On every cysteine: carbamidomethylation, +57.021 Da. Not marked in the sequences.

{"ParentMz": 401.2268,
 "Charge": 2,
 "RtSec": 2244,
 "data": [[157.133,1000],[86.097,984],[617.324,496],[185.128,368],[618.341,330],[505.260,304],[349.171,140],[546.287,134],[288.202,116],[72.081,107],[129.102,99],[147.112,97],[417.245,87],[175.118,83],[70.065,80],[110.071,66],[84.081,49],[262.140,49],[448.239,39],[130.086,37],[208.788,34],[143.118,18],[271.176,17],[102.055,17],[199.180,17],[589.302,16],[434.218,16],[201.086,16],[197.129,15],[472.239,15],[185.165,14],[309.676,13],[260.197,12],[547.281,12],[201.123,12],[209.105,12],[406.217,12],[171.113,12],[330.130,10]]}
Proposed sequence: AIAEEIR (60%) or ALAEELR (35%)
Peak labels, taking the likeliest candidate:
175.118 → y1
288.202 → y2
417.245 → y3
546.287 → y4
617.324 → y5
185.128 → b2
271.176 → y2-NH3
157.133 → a2
201.086 → internal-AE
330.130 → internal-AEE
86.097 → imm. L/I
102.055 → imm. E
Likely co-fragmented peptide: ALIGVSDK, charge 2, m/z 401.74; its peaks: y1 147.112, y2 262.140, y3 349.171, y4 448.239, y5 505.260, y6 618.341

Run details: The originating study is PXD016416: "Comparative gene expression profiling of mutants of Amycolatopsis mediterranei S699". Species: Amycolatopsis mediterranei S699. The sample: material: cells. Digestion was done with trypsin. Data acquired on Q Exactive.